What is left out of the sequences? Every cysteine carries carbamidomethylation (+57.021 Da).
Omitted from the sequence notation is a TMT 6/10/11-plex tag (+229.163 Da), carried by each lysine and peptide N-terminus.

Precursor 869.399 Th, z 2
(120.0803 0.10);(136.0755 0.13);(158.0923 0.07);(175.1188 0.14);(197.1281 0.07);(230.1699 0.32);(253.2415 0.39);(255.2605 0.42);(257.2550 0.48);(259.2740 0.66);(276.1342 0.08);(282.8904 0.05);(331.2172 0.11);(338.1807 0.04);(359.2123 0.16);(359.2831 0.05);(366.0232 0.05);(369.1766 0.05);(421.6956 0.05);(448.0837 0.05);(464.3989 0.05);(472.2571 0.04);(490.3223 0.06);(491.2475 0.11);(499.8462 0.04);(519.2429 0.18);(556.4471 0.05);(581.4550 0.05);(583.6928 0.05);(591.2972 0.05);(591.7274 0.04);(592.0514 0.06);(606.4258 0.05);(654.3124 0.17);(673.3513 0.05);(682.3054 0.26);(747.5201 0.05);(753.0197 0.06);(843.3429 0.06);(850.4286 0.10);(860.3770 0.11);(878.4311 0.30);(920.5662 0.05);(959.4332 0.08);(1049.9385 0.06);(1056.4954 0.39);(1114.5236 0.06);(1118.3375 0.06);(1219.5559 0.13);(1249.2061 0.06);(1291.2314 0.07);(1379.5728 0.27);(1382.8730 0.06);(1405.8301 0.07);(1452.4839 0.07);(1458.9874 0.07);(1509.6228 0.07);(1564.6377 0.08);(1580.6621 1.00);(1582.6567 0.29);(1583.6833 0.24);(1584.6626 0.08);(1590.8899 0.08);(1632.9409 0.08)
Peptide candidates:
- ECYPVFQCSYR, very high
Mods: only the fixed ones; Elemental formula: C74[13C]4H113N18[15N]O22S2; Calculated mass: 1736.7854 Da; Intensity explained: 37%; Bond coverage: 7 of 10; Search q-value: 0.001; Protein's organism: Mytilus galloprovincialis; Precursor neutral mass: 1736.783 Da
Fragment assignments:
| m/z | ion |
|---|---|
| 1056.4954 | y8 |
| 230.1699 | tag ion |
| 878.4311 | b5 |
| 1379.5728 | y10 |
| 682.3054 | b3 |
| 519.2429 | b2 |
| 654.3124 | a3 |
| 359.2123 | b1 |
| 175.1188 | y1 |
| 1219.5559 | y9 |
| 136.0755 | immonium Y |
| 491.2475 | a2 |
| 331.2172 | a1 |
| 860.3770 | y6 |
| 850.4286 | a5 |
| 120.0803 | immonium F |
| 959.4332 | y7 |
| 158.0923 | y1-NH3 |
| 843.3429 | y6-NH3 |
| 472.2571 | internal PVFQ |
| 338.1807 | y2 |

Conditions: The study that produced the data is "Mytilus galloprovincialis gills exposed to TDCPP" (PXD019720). Organism of origin: Mytilus galloprovincialis. Conditions of this sample: run type: fraction series; material: gills; mixed conditions: control, solvent control (acetone) and TDCPP 10 µg/L at 7 and 28 days; extract: high pH reversed-phase peptide fraction; fraction: fraction 4. The digest was prepared with trypsin. Spectra from LTQ Orbitrap Elite.